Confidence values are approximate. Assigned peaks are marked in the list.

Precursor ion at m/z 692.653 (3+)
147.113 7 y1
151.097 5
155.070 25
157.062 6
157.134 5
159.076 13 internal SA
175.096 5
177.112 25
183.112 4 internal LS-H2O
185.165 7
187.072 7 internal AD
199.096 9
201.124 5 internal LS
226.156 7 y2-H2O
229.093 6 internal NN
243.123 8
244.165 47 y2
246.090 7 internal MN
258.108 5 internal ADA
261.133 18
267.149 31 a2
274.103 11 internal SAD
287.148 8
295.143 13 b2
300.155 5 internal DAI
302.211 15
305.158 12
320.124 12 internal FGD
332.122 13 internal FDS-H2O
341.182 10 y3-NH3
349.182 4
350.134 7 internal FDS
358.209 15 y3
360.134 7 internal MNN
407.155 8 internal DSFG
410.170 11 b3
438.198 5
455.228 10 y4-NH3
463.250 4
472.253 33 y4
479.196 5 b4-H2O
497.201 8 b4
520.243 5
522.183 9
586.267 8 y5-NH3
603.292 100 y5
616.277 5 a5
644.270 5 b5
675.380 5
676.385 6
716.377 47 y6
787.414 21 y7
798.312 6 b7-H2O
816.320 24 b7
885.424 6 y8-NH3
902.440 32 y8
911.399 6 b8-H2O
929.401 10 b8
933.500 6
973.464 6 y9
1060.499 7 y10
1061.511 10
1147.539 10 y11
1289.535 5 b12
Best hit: FFDSFGDLSSADAIMNNPK
Reliability: very strong
Modified residues: none
Chemical formula: C92H134N22O31S
Theoretical neutral mass: 2074.9306 Da
Cleavages seen: 16 of 18
Neutral mass: 2074.937 Da
Order taken from the database: G6-D7

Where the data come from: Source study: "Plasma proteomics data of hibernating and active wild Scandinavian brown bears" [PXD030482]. organism=Ursus arctos arctos. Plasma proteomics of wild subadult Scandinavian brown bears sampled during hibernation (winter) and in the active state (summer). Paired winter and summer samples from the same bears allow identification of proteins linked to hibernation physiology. Recorded for this sample: material: blood plasma (EDTA); extract: 50K MWCO filter permeate. Digestion was done with trypsin. Spectra were recorded on Q Exactive HF using HCD fragmentation.